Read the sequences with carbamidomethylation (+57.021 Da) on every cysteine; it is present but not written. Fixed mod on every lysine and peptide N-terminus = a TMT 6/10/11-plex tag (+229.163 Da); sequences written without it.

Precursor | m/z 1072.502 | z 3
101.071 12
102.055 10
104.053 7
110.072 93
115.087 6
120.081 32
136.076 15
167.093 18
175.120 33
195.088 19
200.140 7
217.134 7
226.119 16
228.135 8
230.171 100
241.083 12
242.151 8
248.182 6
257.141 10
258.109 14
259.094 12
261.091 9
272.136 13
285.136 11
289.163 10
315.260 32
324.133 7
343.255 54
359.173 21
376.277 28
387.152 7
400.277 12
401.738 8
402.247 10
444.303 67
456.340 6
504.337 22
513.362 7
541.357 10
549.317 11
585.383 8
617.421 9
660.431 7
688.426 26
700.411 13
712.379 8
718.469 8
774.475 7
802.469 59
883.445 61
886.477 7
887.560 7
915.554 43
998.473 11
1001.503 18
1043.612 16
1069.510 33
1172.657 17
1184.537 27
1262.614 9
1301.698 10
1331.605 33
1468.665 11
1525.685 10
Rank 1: ITPFNLQEEMEEGHFDADGNYFLNR (prob. 99%)
Chemical formula: C140[13C]4H208N35[15N]O46S
Explained intensity: 85%
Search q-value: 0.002
Protein's organism: Homo sapiens
Order not fixed by the main ion series: M10-E12, G19-N20
Annotated peaks: 101.071 = immonium Q | 102.055 = immonium E | 104.053 = immonium M | 110.072 = immonium H | 120.081 = immonium F | 136.076 = immonium Y | 167.093 = int. GH-CO | 175.120 = y1 | 195.088 = int. GH | 200.140 = int. NL-CO | 228.135 = int. NL | 230.171 = intact tag | 241.083 = int. EE-H2O | 242.151 = int. LQ | 257.141 = int. HF-CO | 258.109 = int. QE | 259.094 = int. EE | 261.091 = int. EM | 272.136 = y2-NH3 | 285.136 = int. HF | 289.163 = y2 | 315.260 = a1 | 324.133 = int. EGH | 343.255 = b1 | 359.173 = int. PFN | 387.152 = int. QEE | 402.247 = y3 | 444.303 = b2 | 513.362 = a3 | 541.357 = b3 | 549.317 = y4 | 660.431 = a4 | 688.426 = b4 | 712.379 = y5 | 774.475 = a5 | 802.469 = b5 | 883.445 = y7 | 887.560 = a6 | 915.554 = b6 | 998.473 = y8 | 1043.612 = b7 | 1069.510 = y9 | 1172.657 = b8 | 1184.537 = y10 | 1301.698 = b9 | 1331.605 = y11 | 1468.665 = y12 | 1525.685 = y13

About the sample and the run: Sample organism: Homo sapiens. Recorded for this sample: strain: iPSC line with NKX2-1 GFP and SFTPC tdTomato reporters; material: iPSC-derived alveolar epithelial type 2 cells; genotype: doxycycline-inducible KRAS G12D in AAVS1; extract: whole proteome; tmt mix: doxycycline vs vehicle. Proteins were subjected to digestion with trypsin. The peptides were measured on Q Exactive HF-X. Fragments with a clear isotope pattern were recalculated as singly charged ions.